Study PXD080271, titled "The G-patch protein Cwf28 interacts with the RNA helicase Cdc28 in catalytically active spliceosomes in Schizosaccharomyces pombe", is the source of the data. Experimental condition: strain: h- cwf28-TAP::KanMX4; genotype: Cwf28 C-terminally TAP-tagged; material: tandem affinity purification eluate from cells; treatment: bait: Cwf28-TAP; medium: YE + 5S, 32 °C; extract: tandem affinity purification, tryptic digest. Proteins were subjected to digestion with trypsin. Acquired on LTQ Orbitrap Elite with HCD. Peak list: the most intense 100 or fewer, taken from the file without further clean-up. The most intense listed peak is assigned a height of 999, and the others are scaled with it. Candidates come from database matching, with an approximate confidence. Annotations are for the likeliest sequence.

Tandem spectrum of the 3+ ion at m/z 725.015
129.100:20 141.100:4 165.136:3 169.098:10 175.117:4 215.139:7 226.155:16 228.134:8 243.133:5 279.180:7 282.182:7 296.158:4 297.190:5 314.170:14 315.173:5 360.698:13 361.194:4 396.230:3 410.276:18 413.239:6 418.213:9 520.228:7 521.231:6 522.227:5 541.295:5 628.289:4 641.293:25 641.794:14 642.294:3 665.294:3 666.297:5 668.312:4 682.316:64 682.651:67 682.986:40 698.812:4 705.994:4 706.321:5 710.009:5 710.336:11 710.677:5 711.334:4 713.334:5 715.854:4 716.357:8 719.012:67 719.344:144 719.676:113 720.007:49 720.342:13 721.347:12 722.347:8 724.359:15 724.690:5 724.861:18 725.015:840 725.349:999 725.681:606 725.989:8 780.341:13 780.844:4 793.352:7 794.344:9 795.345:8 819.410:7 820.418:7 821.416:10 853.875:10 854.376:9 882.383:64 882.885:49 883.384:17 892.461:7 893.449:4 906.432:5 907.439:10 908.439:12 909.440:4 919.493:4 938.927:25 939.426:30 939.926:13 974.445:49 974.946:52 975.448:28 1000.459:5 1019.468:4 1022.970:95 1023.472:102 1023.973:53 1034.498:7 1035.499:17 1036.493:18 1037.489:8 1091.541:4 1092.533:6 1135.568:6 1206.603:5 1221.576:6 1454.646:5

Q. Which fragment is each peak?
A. 175.117 (y_1), 360.698 (y_5^2), 418.213 (y_6^2), 641.293 (y_10^2), 698.812 (y_11^2), 780.341 (y_12^2), 853.875 (y_13^2), 882.383 (y_14^2), 938.927 (y_15^2), 974.445 (y_16^2), 1022.970 (y_17^2), 682.316 (y_17^3), 226.155 (b_2), 297.190 (b_3), 410.276 (b_4), 892.461 (b_8), 279.180 (b_3-H2O), 719.012 (prec-H2O^3), 719.344 (prec-NH3^3), 725.015 (prec^3), 169.098 (internal PA), 282.182 (internal PAI), 641.794 (y_10^2 M+1), 642.294 (y_10^2 M+2), 682.651 (y_17^3 M+1), 682.986 (y_17^3 M+2), 719.676 (prec-NH3^3 M+1), 720.007 (prec-NH3^3 M+2), 720.342 (prec-NH3^3 M+3), 725.349 (prec^3 M+1), 725.681 (prec^3 M+2), 780.844 (y_12^2 M+1), 854.376 (y_13^2 M+1), 882.885 (y_14^2 M+1), 883.384 (y_14^2 M+2), 939.426 (y_15^2 M+1), 939.926 (y_15^2 M+2), 974.946 (y_16^2 M+1), 975.448 (y_16^2 M+2), 1023.472 (y_17^2 M+1), 1023.973 (y_17^2 M+2)

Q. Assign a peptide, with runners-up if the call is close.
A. KPAIGFYDTSEEDRQNFR
Reliability: 99%
Runners-up: n/a